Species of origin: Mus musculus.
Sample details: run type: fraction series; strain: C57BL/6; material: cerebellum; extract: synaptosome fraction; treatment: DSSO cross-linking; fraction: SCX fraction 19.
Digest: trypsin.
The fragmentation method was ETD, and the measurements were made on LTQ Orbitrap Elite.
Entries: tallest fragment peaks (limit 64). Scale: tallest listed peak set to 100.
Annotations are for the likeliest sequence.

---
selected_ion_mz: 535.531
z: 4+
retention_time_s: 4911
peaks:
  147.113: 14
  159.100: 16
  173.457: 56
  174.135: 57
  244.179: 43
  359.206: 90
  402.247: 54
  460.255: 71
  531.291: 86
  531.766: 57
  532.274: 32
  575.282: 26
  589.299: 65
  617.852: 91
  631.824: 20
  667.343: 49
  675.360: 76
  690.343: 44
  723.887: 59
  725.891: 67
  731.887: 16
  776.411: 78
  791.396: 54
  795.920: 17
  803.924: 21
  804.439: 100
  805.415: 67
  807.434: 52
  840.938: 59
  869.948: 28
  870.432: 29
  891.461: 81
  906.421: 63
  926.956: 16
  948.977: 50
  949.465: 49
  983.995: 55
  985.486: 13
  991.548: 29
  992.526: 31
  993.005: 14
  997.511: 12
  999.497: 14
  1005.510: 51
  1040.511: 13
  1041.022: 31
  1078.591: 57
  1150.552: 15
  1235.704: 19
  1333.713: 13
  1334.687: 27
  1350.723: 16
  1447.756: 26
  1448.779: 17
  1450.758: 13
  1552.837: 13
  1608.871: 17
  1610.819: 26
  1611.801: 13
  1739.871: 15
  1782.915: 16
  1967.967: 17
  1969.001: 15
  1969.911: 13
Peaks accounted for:
c10^2+: 617.852
z3: 359.206
c4: 531.291
c15^2+: 891.461
c13^2+: 776.411
c11^2+: 675.360
z4: 460.255
c12^2+: 725.891
z14^2+: 805.415
z5: 589.299
z8: 906.421
z13^2+: 723.887
c14^2+: 840.938
c9: 1078.591
z9^2+: 531.766
c1: 174.135
z17^2+: 983.995
z7: 791.396
c3: 402.247
c6: 807.434
c17^2+: 1005.510
c16^2+: 948.977
z12^2+: 667.343
z6: 690.343
z2: 244.179
c8: 991.548
z15^2+: 869.948
z12+H: 1334.687
z10^2+: 575.282
z11^2+: 631.824
z15+H: 1739.871
y1: 147.113
c12: 1450.758
Assignment: REVEYIALSRDTTETDLK (99%)
Modified residues: none | Molecular formula: C91H151N25O34 | Share of listed intensity explained: 71% | Bonds covered: 16 of 17 | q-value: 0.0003 | Neutral mass: 2138.095 Da | Stretches of unproven order: E2-V3